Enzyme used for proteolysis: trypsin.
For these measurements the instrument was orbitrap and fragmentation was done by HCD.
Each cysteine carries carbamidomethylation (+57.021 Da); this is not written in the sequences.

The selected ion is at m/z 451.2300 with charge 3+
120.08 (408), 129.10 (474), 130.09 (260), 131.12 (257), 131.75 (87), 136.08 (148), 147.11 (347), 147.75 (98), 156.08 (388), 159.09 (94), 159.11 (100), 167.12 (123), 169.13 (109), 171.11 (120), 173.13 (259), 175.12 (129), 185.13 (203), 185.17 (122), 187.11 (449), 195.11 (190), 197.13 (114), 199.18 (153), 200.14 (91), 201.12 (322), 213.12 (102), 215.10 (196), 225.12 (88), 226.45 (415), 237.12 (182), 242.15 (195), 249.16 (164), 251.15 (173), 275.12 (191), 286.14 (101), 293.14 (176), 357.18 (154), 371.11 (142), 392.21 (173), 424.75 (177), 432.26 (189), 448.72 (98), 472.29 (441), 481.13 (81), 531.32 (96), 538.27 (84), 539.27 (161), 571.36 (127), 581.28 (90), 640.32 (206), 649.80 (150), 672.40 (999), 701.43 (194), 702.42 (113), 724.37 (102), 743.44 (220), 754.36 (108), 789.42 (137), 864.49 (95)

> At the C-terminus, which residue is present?
That is histidine (H).

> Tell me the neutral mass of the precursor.
1350.668 Da, where the mass equals 3 times (m/z − 1.00728).

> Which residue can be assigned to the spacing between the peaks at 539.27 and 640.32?
The residue matching the gap of 101.05 is threonine (T), residue mass 101.05.

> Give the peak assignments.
{"120.08": "Imm-F", "156.08": "y1+", "225.12": "b2-NH3+", "242.15": "b2+", "275.12": "y2-H2O+", "293.14": "y2+", "357.18": "b3+", "392.21": "y3+", "448.72": "y8++", "539.27": "y4+", "640.32": "y5+", "754.36": "y6+"}

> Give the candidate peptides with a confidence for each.
LQDVAANTFVHH
Estimated probability: 0.99

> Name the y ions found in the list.
y1, y2, y3, y4, y5, y6 and y8.